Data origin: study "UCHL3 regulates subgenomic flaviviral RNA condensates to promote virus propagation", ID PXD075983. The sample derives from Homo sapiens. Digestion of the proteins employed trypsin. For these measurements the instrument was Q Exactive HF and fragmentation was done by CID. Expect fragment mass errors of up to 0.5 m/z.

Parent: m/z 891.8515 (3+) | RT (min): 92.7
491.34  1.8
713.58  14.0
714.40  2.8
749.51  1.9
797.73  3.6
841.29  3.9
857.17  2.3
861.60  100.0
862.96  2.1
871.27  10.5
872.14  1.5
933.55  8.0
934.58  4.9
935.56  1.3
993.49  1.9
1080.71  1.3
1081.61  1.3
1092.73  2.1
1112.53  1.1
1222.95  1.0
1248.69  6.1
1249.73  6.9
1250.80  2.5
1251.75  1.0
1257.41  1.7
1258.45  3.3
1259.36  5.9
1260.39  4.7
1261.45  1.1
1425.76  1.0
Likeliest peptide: (+304.21)-ADSNTTVK(+304.21)PAFPSGLQK(+304.21)
Certainty: 90%
Molecular formula: C101[13C]21H200N24[15N]6O35 | Monoisotopic mass: 2672.5319 Da | Mass error: +0.3 ppm | Bond coverage: 5 of 16 | From protein: Protein lin-54 homolog (LIN54, Q6MZP7) | Species: Homo sapiens | Residues the ladder does not order: A1-V7, P9-A10, P12-S13, G14-K17
Fragment matches:
749.51 y4
933.55 y6
1248.69 y9
841.29 y10^2
993.49 b7
1425.76 b8
713.58 b8^2
797.73 b10^2
871.27 b11^2
934.58 y6 13C